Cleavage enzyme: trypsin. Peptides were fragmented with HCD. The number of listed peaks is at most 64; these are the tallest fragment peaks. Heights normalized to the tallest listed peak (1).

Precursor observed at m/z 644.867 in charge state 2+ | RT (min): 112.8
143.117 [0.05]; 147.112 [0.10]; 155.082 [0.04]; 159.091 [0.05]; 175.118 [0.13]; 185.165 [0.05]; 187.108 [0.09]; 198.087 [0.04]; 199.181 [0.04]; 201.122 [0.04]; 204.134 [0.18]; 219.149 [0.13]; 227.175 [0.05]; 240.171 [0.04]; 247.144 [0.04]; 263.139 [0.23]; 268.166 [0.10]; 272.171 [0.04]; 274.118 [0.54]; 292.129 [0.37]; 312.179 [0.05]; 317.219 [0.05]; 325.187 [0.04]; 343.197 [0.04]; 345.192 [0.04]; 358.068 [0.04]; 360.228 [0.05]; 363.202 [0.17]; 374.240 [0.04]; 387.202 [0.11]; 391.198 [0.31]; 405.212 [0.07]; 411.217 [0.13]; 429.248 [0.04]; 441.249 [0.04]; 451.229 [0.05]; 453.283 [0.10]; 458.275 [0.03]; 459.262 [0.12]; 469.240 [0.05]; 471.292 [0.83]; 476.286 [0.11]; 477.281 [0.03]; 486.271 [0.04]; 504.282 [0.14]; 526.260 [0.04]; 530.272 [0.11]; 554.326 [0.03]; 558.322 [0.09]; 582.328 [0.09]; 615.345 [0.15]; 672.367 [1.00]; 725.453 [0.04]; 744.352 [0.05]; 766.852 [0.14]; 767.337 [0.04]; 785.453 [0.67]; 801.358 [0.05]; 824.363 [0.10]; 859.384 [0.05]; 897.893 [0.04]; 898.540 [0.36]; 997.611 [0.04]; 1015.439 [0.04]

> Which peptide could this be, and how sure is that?
GSFVLLGGSPGIGK, probability 0.99

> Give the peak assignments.
ion	m/z
y1	147.112
y2	204.134
y3	317.219
y4	374.240
y5	471.292
y6	558.322
y7	615.345
y8	672.367
y9	785.453
y10	898.540
y11	997.611
b3	292.129
b4	391.198
b5	504.282
y2-NH3	187.108
b3-H2O	274.118
b5-H2O	486.271
a4	363.202
a5	476.286
int(PG)	155.082
int(LL-CO)	199.181
int(FV-CO)	219.149
int(LL)	227.175
int(FV)	247.144
int(PGI)	268.166
int(PGIG)	325.187
int(FVL)	360.228